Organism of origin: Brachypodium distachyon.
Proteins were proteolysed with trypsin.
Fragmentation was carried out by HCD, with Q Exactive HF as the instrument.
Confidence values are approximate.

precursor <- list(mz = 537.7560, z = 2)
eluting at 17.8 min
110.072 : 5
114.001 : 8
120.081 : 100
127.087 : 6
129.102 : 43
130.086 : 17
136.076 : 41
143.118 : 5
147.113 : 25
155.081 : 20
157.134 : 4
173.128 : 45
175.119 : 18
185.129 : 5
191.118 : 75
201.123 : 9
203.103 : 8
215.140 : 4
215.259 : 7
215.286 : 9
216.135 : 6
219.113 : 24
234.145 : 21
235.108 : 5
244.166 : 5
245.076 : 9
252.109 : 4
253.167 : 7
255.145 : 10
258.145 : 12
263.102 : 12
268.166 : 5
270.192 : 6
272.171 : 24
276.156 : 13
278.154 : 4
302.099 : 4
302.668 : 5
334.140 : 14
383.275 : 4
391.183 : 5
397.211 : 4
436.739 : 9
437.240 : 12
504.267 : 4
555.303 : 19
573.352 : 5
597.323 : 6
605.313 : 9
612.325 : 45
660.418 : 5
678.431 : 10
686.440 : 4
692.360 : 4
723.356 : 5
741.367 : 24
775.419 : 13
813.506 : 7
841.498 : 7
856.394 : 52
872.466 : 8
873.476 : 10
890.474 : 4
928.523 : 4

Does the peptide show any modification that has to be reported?
No reportable modification.

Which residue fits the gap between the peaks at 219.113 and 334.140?
A residue mass of 115.027, that of aspartate (D), matches the observed gap of 115.027.

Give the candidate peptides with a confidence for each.
AFDEGPWPR
Confidence: 99%
Alternative assignments: none

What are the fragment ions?
120.081 Imm-F, 191.118 a2+, 856.394 y7+, 612.325 y5+, 741.367 y6+, 219.113 b2+, 272.171 y2+, 155.081 int. GP, 555.303 y4+, 175.119 y1+, 334.140 b3+, 263.102 int. FD, 255.145 y2-NH3+, 245.076 int. DE, 127.087 int. GP-CO, 235.108 int. FD-CO, 723.356 y6-H2O+, 302.099 int. DEG, 278.154 y4++
Probable co-eluting peptide: SLPGITIDEK/2 at m/z 536.80, with 147.113 y1+, 201.123 b2+, 276.156 y2+, 391.183 y3+, 504.267 y4+, 605.313 y5+, 775.419 y7+, 872.466 y8+